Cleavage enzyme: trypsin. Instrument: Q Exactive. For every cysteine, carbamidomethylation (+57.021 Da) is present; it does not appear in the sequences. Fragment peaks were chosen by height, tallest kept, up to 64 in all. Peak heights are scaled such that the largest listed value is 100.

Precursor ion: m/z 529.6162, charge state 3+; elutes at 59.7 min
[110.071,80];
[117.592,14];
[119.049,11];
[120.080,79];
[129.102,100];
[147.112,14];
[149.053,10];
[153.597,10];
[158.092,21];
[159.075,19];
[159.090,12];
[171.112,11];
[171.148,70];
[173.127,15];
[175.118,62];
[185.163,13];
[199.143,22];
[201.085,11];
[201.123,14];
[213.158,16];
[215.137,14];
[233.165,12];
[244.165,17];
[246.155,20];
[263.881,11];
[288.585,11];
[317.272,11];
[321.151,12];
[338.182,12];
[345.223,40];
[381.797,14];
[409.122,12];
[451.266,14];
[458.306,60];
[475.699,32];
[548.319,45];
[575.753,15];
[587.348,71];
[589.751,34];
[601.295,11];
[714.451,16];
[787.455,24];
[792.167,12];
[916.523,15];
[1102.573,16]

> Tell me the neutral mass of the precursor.
It is 1585.827 Da, since (m/z − 1.00728) × 3 gives that value.

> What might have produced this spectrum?
VVSAQDAESLEIVAR [0.99]

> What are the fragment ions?
158.092 (y1-NH3), 171.148 (a2), 175.118 (y1), 199.143 (b2), 246.155 (y2), 345.223 (y3), 458.306 (y4), 587.348 (y5), 1102.573 (y10)

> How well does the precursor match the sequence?
The calculated m/z equals 529.6177; accordingly, the error equals -2.8 ppm.

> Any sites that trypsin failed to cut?
Count: 0.